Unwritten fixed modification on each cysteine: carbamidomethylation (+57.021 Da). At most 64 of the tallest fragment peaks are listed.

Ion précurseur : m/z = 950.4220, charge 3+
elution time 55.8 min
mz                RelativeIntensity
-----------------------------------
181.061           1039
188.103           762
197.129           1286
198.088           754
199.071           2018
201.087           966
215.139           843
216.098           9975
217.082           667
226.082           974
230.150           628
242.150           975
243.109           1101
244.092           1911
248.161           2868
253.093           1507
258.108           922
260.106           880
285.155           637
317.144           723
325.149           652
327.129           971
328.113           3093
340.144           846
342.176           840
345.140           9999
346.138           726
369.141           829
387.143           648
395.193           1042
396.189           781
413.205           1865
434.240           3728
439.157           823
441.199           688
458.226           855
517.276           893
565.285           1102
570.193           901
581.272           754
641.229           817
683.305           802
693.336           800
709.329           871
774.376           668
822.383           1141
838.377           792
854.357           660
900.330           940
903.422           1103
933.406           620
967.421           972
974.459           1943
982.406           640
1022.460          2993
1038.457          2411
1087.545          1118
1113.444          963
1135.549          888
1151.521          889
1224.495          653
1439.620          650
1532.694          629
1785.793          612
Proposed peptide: TNEIQNVAMHDGEM(ox)QIAEEQMWTK (about even) / TNEIQNVAMHDGEMQIAEEQM(ox)WTK (less likely)
The doubt is over which residue is modified.
Precursor neutral mass: 2848.244 Da
Fragment ions, taking the likeliest candidate:
b3	345.140
b2	216.098
y3	434.240
b3-NH3	328.113
y8	1022.460
y2	248.161
b2-NH3	199.071
internal NE	244.092
internal HD	253.093
y6	822.383
y4	565.285
internal QN	243.109
internal IQ	242.150
internal NE-H2O	226.082
b3-H2O	327.129
internal AE	201.087
internal EQ	258.108
y9	1135.549
internal QM	260.106
b4	458.226
internal AMH	340.144
internal QNV	342.176
internal HDGE	439.157
b6-NH3	683.305
y5	693.336
a2	188.103
b2-H2O	198.088
a3	317.144
b4-NH3	441.199
b13	1439.620
internal NVA	285.155
y2-H2O	230.150
y7-H2O	933.406

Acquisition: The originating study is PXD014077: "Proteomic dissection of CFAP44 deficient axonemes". Sample species: Leishmania mexicana MHOM/GT/2001/U1103. The sample: strain: MHOM/GT/2001/U1103 Cas9 T7; material: flagellar skeletons (axonemes) of promastigotes; genotype: parental (Cas9 T7); extract: detergent- and salt-insoluble flagellar skeleton fraction. The digest was prepared with trypsin. Recorded with HCD fragmentation (instrument: Q Exactive).